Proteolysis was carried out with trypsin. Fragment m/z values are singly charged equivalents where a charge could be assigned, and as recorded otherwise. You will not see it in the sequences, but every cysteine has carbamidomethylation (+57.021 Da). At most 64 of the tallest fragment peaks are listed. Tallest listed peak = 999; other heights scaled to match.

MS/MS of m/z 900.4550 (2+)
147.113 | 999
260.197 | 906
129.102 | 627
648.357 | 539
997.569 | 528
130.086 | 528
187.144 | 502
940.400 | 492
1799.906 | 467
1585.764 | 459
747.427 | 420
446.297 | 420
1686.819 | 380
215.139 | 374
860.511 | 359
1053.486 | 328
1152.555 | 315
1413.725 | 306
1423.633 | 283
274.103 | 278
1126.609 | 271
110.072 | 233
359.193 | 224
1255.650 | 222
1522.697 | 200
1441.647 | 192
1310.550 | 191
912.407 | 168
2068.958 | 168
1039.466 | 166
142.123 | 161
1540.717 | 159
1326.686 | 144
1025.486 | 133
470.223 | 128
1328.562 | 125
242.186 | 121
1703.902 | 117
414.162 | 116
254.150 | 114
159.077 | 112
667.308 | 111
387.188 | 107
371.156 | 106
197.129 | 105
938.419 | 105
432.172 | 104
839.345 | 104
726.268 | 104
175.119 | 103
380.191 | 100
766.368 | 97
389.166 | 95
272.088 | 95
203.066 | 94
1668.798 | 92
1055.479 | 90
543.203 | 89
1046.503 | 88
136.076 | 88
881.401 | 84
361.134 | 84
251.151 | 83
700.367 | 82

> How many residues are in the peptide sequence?
It contains 17 residues.

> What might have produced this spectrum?
  ITGDSAEEHLVSDSVIK, probability 0.99

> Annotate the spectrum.
110.072 immonium H, 129.102 y1-H2O, 130.086 y1-NH3, 147.113 y1, 159.077 int TG, 187.144 a2, 197.129 b2-H2O, 203.066 int DS, 215.139 b2, 242.186 y2-H2O, 251.151 int HL, 254.150 b3-H2O, 260.197 y2, 274.103 int TGD, 359.193 a4, 361.134 int TGDS, 380.191 int EHL, 387.188 b4, 389.166 int VSDS, 446.297 y4, 648.357 y6, 747.427 y7, 860.511 y8, 912.407 a9, 940.400 b9, 997.569 y9, 1025.486 a10, 1053.486 b10, 1126.609 y10, 1152.555 b11, 1255.650 y11, 1326.686 y12, 1413.725 y13, 1423.633 b14-H2O, 1441.647 b14, 1522.697 b15-H2O, 1540.717 b15, 1585.764 y15, 1668.798 y16-H2O, 1686.819 y16, 1799.906 precursor

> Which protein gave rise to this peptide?
Fanconi anemia group D2 protein (LOC118262539, A0A9R0CUR9, Spodoptera frugiperda), residues 99 to 115 (shared; other genes: 1).

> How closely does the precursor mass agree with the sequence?
Theory gives m/z 900.4547; the error is then +0.3 ppm.